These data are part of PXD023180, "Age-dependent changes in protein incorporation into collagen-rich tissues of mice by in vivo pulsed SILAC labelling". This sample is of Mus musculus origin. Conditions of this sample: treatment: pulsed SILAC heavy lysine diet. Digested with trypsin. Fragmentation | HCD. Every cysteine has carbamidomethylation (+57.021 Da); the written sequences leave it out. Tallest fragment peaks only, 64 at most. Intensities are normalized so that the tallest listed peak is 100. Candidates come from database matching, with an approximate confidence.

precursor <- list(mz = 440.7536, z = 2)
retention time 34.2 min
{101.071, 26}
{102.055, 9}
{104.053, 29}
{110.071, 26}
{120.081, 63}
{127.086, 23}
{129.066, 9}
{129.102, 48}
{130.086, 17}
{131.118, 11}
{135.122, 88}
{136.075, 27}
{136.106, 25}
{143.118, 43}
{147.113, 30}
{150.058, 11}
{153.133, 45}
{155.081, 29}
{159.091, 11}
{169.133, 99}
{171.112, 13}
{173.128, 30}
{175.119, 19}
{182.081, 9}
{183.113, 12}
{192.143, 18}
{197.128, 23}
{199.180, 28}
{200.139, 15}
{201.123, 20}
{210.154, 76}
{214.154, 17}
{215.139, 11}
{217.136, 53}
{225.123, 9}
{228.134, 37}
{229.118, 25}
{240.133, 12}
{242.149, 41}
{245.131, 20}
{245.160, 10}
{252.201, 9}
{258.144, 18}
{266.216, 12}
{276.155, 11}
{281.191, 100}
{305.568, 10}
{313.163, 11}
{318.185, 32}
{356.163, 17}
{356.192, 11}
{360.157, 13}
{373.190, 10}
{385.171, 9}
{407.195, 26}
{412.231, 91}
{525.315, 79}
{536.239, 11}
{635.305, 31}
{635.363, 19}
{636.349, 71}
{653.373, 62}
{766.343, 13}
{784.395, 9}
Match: GGIQIMAGK(+6), probability 0.99
Mods: a heavy SILAC label on K9
Formula: C31[13C]6H67N11O11S
Precursor error: -1.9 ppm
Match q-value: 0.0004
Protein's organism: Mus musculus
Residues the ladder does not order: G1-I3
Matched peaks: 153.133 -> y1, 210.154 -> y2, 281.191 -> y3, 412.231 -> y4, 525.315 -> y5, 653.373 -> y6, 228.134 -> b3, 356.192 -> b4, 135.122 -> y1-H2O, 136.106 -> y1-NH3, 192.143 -> y2-H2O, 636.349 -> y6-NH3, 200.139 -> a3, 373.190 -> internal-QIM, 101.071 -> imm Q, 104.053 -> imm M